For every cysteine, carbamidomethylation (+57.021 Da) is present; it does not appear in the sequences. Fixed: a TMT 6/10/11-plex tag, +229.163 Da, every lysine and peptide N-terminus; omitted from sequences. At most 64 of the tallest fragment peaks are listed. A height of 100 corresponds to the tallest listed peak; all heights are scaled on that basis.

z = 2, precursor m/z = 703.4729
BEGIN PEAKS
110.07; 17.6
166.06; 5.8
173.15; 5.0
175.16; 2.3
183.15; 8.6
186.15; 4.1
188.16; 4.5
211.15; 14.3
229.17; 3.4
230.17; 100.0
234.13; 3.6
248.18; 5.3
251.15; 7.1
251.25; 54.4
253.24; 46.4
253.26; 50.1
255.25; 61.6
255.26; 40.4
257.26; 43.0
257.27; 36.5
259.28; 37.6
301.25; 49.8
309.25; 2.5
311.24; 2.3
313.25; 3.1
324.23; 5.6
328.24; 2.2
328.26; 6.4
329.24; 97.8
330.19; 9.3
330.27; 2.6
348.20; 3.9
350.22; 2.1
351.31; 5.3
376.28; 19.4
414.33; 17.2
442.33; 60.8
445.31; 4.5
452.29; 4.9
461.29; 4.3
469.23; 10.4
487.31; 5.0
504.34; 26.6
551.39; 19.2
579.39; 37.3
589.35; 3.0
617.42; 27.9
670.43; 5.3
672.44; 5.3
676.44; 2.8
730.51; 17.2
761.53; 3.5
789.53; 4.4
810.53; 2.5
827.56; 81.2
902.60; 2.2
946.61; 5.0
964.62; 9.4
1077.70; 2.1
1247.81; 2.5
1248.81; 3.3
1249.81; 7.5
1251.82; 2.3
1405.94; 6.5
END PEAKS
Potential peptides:
1) VIHPLLQK, probability 99%
Modified residues: only the fixed ones
Formula: C61[13C]8H118N14[15N]2O14
Precursor mass error: +6.4 ppm
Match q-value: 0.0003
Precursor neutral mass: 1404.931 Da
Order not fixed by the main ion series: none
Labelled peaks:
BEGIN PEAKS
110.07; 17.6 (H immonium)
166.06; 5.8 (unassigned)
173.15; 5.0 (unassigned)
175.16; 2.3 (unassigned)
183.15; 8.6 (int(PL-CO))
186.15; 4.1 (unassigned)
188.16; 4.5 (unassigned)
211.15; 14.3 (int(PL))
229.17; 3.4 (unassigned)
230.17; 100.0 (tag ion)
234.13; 3.6 (unassigned)
248.18; 5.3 (unassigned)
251.15; 7.1 (int(IH))
251.25; 54.4 (unassigned)
253.24; 46.4 (unassigned)
253.26; 50.1 (unassigned)
255.25; 61.6 (unassigned)
255.26; 40.4 (unassigned)
257.26; 43.0 (unassigned)
257.27; 36.5 (unassigned)
259.28; 37.6 (unassigned)
301.25; 49.8 (a1)
309.25; 2.5 (unassigned)
311.24; 2.3 (unassigned)
313.25; 3.1 (unassigned)
324.23; 5.6 (int(PLL))
328.24; 2.2 (unassigned)
328.26; 6.4 (unassigned)
329.24; 97.8 (b1)
330.19; 9.3 (unassigned)
330.27; 2.6 (unassigned)
348.20; 3.9 (int(IHP))
350.22; 2.1 (unassigned)
351.31; 5.3 (unassigned)
376.28; 19.4 (y1)
414.33; 17.2 (a2)
442.33; 60.8 (b2)
445.31; 4.5 (unassigned)
452.29; 4.9 (int(PLLQ))
461.29; 4.3 (int(IHPL))
469.23; 10.4 (unassigned)
487.31; 5.0 (y2-NH3)
504.34; 26.6 (y2)
551.39; 19.2 (a3)
579.39; 37.3 (b3)
589.35; 3.0 (unassigned)
617.42; 27.9 (y3)
670.43; 5.3 (unassigned)
672.44; 5.3 (unassigned)
676.44; 2.8 (b4)
730.51; 17.2 (y4)
761.53; 3.5 (a5)
789.53; 4.4 (b5)
810.53; 2.5 (y5-NH3)
827.56; 81.2 (y5)
902.60; 2.2 (b6)
946.61; 5.0 (unassigned)
964.62; 9.4 (y6)
1077.70; 2.1 (y7)
1247.81; 2.5 (unassigned)
1248.81; 3.3 (unassigned)
1249.81; 7.5 (unassigned)
1251.82; 2.3 (unassigned)
1405.94; 6.5 (precursor)
END PEAKS

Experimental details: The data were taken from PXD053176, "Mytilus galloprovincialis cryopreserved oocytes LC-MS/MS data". Organism of origin: Mytilus galloprovincialis. Conditions of this sample: material: oocytes; multiplexed conditions: seawater control, DMSO 1.5 M, ethylene glycol 1.5 M, each cryoprotectant with flash freezing or monitored slow freezing; fraction: 8. Proteins were proteolysed with trypsin. Acquisition was done on LTQ Orbitrap Elite.